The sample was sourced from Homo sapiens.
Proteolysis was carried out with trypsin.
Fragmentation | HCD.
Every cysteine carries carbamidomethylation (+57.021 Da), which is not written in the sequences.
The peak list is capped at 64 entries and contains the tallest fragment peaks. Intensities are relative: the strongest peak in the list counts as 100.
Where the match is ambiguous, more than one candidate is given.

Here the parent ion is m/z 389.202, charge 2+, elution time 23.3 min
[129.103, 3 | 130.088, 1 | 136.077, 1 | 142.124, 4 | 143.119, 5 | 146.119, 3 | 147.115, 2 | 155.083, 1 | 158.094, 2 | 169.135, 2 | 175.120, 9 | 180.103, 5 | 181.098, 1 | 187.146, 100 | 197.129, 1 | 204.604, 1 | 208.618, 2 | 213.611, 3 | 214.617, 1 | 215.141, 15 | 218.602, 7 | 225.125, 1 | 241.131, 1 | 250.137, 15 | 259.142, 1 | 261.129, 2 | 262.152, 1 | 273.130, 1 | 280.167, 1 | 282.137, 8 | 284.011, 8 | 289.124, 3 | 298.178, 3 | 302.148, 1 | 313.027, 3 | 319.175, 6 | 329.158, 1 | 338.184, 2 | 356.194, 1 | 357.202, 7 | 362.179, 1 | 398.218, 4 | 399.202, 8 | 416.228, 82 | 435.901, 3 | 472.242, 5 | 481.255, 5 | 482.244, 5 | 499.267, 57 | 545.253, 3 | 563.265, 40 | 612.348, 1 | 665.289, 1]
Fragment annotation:
- 175.12: y1 +R
- 262.15: y2 +S
- 319.18: y3 +G
- 416.23: y4 +P
- 208.62: y4^2
- 563.27: y5 +M(ox)
- 282.14: y5^2
- 215.14: b2 +TI
- 362.18: b3 +M(ox)
- 158.09: y1-NH3
- 302.15: y3-NH3
- 398.22: y4-H2O
- 399.20: y4-NH3
- 499.27: y5-CH4SO
- 545.25: y5-H2O
- 250.14: y5-CH4SO^2
- 273.13: y5-H2O^2
- 612.35: y6-CH4SO
- 197.13: b2-H2O
- 298.18: b3-CH4SO
- 187.15: a2
- 357.20: precursor-CH4SO^2
- 155.08: internal-PG
- 261.13: internal-IM(ox)
Candidate sequences: {"TIM(ox)PGSR": "99%"}
Modifications: oxidation on M3
Chemical formula: C31H56N10O11S
Calculated mass: 776.3851 Da
Species: Homo sapiens
Residues the ladder does not order: T1-I2